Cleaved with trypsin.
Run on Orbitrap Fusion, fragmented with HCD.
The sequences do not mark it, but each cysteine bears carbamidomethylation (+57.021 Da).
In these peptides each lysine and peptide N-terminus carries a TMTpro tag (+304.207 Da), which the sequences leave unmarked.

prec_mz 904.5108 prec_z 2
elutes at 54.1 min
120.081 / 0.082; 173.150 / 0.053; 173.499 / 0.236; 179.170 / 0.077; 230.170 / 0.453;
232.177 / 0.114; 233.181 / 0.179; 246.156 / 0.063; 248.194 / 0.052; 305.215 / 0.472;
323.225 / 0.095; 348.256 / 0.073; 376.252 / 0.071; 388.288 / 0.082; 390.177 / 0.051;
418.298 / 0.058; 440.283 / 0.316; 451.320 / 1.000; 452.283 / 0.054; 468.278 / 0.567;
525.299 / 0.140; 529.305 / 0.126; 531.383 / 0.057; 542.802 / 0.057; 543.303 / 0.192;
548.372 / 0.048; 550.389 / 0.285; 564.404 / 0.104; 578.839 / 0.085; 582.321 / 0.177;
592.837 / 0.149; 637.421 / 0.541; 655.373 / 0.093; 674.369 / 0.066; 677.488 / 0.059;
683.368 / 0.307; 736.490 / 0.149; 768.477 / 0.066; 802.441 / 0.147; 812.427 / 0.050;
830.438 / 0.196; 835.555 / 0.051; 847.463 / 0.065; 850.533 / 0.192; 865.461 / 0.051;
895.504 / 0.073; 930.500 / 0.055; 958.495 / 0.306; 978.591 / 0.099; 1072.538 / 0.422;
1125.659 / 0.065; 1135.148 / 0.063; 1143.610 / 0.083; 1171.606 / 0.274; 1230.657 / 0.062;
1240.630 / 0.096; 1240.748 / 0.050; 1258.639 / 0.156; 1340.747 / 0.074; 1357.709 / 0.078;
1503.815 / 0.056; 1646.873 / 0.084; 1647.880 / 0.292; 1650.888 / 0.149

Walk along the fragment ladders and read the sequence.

The precursor, m/z 904.5108 with charge state 2+, has neutral mass 1807.007 Da.

Series: y; read from: C-terminus; start: water plus a proton (19.018):
y1 451.320: +432.302 = K(+304.21)
y2 550.389: +99.069 = V
y3 637.421: +87.032 = S
y4 736.490: +99.069 = V
y5 850.533: +114.043 = N
y6 978.591: +128.058 = Q
y7 1125.659: +147.068 = F
y ion 1340.747: +215.088 = perhaps N + T, or Q + S (order unknown)
The whole peptide (MH+) lies 467.27 above the last y ion, matching Y with the terminal +304.21

b series, N-terminal residue first, counted from a proton (1.007):
b1 468.278: +467.271 = Y with the terminal +304.21
b2 525.299: +57.021 = G
b3 582.321: +57.022 = G
b4 683.368: +101.047 = T
b5 830.438: +147.070 = F
b6 958.495: +128.057 = Q
b7 1072.538: +114.043 = N
b8 1171.606: +99.068 = V
b9 1258.639: +87.033 = S
b10 1357.709: +99.070 = V
MH+ minus water minus the last b ion: 432.29 = K(+304.21)

Matched peptide: YGGTFQNVSVK. Calculated mass: 1807.013 Da.

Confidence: 99%
Fragment matches: [(120.081, "F immonium"), (305.215, "cleaved tag"), (390.177, "internal-FQN"), (440.283, "a1"), (451.320, "y1"), (468.278, "b1"), (525.299, "b2"), (550.389, "y2"), (582.321, "b3"), (637.421, "y3"), (655.373, "a4"), (683.368, "b4"), (736.490, "y4"), (802.441, "a5"), (812.427, "b5-H2O"), (830.438, "b5"), (850.533, "y5"), (895.504, "prec-H2O++"), (930.500, "a6"), (958.495, "b6"), (978.591, "y6"), (1072.538, "b7"), (1125.659, "y7"), (1143.610, "a8"), (1171.606, "b8"), (1240.630, "b9-H2O"), (1258.639, "b9"), (1340.747, "y10"), (1357.709, "b10")]